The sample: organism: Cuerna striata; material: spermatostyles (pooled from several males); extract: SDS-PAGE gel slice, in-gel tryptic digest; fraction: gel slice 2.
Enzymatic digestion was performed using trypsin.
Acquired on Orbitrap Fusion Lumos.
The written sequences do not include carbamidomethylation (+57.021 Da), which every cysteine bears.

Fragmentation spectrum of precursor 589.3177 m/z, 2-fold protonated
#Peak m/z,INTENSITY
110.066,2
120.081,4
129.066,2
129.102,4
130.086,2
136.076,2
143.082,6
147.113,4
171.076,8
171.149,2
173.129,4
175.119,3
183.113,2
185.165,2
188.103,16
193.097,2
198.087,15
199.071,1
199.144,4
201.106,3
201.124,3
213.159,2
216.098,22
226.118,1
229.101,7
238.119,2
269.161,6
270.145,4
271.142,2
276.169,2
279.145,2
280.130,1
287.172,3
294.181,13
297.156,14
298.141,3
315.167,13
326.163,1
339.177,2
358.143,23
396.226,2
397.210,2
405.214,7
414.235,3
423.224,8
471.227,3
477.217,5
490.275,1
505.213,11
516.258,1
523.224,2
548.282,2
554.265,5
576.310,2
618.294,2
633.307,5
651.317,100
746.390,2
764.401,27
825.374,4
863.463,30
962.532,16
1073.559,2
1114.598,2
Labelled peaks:
y1 +K 147.113
y2 +F 294.181
y3 +E 423.224
y4 +M 554.265
y5 +P 651.317
y5²⁺ 326.163
y6 +I 764.401
y7 +V 863.463
y8 +V 962.532
b2 +NT 216.098
b3 +V 315.167
b4 +V 414.235
y1-H2O 129.102
y1-NH3 130.086
y2-H2O 276.169
y3-H2O 405.214
y5-H2O 633.307
y6-H2O 746.390
b2-H2O 198.087
b2-NH3 199.071
b3-H2O 297.156
b3-NH3 298.141
b4-H2O 396.226
b4-NH3 397.210
a2 188.103
a3 287.172
internal VV-CO 171.149
internal TV-CO 173.129
internal TV-H2O 183.113
internal VI-CO 185.165
internal VV 199.144
internal PM-CO 201.106
internal TV 201.124
internal VI 213.159
internal PM 229.101
internal PME 358.143
internal IPME 471.227
internal PMEF 505.213
immonium F 120.081
Assignment: NTVVIPMEFK, 99%
Molecular formula: C54H88N12O15S
Error: -0.4 ppm
Residues whose order the peaks leave open: N1-T2